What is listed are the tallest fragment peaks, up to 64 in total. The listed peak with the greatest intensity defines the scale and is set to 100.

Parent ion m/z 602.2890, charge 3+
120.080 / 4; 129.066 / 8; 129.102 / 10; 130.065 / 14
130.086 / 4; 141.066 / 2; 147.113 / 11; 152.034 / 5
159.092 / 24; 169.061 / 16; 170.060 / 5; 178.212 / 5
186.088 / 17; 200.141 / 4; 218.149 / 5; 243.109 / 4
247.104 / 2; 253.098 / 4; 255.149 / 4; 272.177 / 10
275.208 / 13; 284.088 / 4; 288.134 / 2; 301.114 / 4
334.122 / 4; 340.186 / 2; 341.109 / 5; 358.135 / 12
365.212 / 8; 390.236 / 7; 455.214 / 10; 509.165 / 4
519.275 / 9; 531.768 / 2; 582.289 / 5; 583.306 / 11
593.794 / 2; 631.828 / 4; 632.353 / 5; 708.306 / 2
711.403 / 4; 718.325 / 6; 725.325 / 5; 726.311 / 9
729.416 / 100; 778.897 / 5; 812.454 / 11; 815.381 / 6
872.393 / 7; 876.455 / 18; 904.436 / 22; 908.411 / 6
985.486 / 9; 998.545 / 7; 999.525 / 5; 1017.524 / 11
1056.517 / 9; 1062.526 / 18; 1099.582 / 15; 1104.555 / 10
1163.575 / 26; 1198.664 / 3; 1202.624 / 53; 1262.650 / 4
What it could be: {"GQDNQVTWM[+15.9949]PLEDKK": "99%"}
Molecular formula: C77H121N21O27S; Error: -0.5 ppm; Bond coverage: 12 of 14; Source protein: Nucleoporin Nup43 (LOC113496447, A0A7E5VT44); Precursor neutral mass: 1803.845 Da; Residues whose order the peaks leave open: G1-Q2, N4-Q5
Ions assigned: y1 147.113, y2 275.208, y3 390.236, y4 519.275, y5 632.353, y6 729.416, y6^2 365.212, y7 876.455, y8 1062.526, y8^2 531.768, y9 1163.575, y9^2 582.289, y10 1262.650, y10^2 631.828, b2 186.088, b3 301.114, y1-H2O 129.102, y1-NH3 130.086, y6-H2O 711.403, y7-CH4SO 812.454, y9-CH4SO 1099.582, b2-NH3 169.061, b3-NH3 284.088, b7-H2O 725.325, b7-NH3 726.311, int NQ 243.109, int TW 288.134, int WM[+15.9949] 334.122, int PLE 340.186, int QDN 358.135, int PLED 455.214, int PLEDK 583.306, Imm-W 159.092

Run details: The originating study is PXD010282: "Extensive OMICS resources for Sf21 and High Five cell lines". Species listed for the study: Spodoptera frugiperda and Trichoplusia ni. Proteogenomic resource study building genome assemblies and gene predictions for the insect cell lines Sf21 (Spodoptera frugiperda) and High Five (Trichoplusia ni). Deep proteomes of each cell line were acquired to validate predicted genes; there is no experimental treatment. Recorded for this sample: strain: High Five; material: cells; extract: tryptic peptides, high pH reversed-phase prefractionated; method: MaxQuant Andromeda peak list, HCD FTMS. Digestion was done with trypsin. Where isotope peaks gave a fragment's charge, it was converted to its singly charged m/z.